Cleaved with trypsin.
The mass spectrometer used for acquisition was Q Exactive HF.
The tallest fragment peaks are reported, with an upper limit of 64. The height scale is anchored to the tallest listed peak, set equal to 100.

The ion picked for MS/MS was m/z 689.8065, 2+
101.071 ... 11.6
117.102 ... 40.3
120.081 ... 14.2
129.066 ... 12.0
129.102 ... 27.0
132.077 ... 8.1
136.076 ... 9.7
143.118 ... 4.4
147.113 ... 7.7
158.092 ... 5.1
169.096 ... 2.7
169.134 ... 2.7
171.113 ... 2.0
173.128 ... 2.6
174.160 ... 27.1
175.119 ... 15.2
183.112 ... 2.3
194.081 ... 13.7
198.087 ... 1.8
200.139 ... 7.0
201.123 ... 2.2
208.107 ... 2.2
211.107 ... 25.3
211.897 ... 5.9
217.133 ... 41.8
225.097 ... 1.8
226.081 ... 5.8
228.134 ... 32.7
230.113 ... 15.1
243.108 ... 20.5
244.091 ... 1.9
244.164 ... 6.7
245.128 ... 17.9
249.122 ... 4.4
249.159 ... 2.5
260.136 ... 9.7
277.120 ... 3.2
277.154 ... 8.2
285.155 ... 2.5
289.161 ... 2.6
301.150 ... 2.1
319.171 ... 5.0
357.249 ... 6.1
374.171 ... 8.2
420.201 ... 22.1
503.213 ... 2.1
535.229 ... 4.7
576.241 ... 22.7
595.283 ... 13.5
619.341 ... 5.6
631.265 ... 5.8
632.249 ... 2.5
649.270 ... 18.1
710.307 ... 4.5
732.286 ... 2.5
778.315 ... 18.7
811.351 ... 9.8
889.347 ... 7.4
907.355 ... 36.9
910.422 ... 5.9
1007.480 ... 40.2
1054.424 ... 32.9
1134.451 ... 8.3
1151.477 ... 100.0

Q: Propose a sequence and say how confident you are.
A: VQPFEENDMNR - 0.99

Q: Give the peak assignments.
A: 101.071 is Imm-Q, 120.081 is Imm-F, 158.092 is y1-NH3+, 175.119 is y1+, 200.139 is a2+, 211.107 is b2-NH3+, 217.133 is internal-PF-CO, 226.081 is internal-EN-H2O, 228.134 is b2+, 244.091 is internal-EN, 245.128 is internal-PF, 249.122 is internal-FE-CO, 277.120 is internal-FE, 289.161 is y2+, 374.171 is internal-PFE, 420.201 is y3+, 503.213 is internal-PFEE, 535.229 is y4+, 576.241 is y9++, 631.265 is y5-H2O+, 632.249 is y5-NH3+, 649.270 is y5+, 732.286 is internal-PFEEND, 778.315 is y6+, 889.347 is y7-H2O+, 907.355 is y7+, 1054.424 is y8+, 1134.451 is y9-NH3+, 1151.477 is y9+

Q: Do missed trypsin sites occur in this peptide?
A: There are none.

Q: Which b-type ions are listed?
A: b2.